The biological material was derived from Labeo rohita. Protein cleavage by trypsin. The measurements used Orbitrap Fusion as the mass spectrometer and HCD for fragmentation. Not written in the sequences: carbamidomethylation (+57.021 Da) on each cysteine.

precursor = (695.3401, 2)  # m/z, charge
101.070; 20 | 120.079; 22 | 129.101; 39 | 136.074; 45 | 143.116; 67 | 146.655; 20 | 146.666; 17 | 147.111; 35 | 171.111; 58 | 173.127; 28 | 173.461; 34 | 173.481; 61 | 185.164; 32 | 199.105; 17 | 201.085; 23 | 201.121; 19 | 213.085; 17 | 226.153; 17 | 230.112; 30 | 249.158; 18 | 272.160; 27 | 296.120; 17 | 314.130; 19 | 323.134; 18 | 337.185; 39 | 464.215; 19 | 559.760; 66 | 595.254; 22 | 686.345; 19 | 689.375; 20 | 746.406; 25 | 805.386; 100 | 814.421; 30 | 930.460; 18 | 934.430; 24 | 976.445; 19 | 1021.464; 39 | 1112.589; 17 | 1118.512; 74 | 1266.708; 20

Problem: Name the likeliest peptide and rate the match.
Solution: GLTPSEPIMGMEK
Estimated confidence: 0.99

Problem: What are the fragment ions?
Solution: y1+ 147.111, y4+ 464.215, y5+ 595.254, y7+ 805.386, y8+ 934.430, y9+ 1021.464, y10+ 1118.512, y10++ 559.760, b2+ 171.111, b3+ 272.160, y1-H2O+ 129.101, a2+ 143.116, int. TP 199.105, int. PSE-H2O 296.120, int. PSE 314.130